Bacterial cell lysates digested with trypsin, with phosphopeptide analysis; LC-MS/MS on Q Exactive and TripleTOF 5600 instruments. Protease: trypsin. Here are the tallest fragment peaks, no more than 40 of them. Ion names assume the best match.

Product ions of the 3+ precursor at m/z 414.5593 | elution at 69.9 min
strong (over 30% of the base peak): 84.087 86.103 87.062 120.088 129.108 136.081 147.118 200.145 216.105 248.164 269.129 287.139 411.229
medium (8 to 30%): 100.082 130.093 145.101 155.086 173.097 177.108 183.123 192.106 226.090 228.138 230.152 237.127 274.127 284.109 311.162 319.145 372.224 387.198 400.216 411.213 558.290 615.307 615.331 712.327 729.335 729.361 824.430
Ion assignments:
ion	m/z
y1-NH3	130.093
a2	145.101
y1	147.118
b2-H2O	155.086
b2	173.097
y2-H2O	230.152
y2	248.164
b3-H2O	269.129
b3	287.139
internal-NGF	319.145
a4	372.224
b4	400.216
y3	411.229
y4	558.290
y5	615.307
y6-NH3	712.327
y6	729.361
y7-H2O	824.430
ID: ATNILNGFYTK
Match probability: 99%
Modified residues: none
Matched intensity: 44%
Order not fixed by the main ion series: A1-T2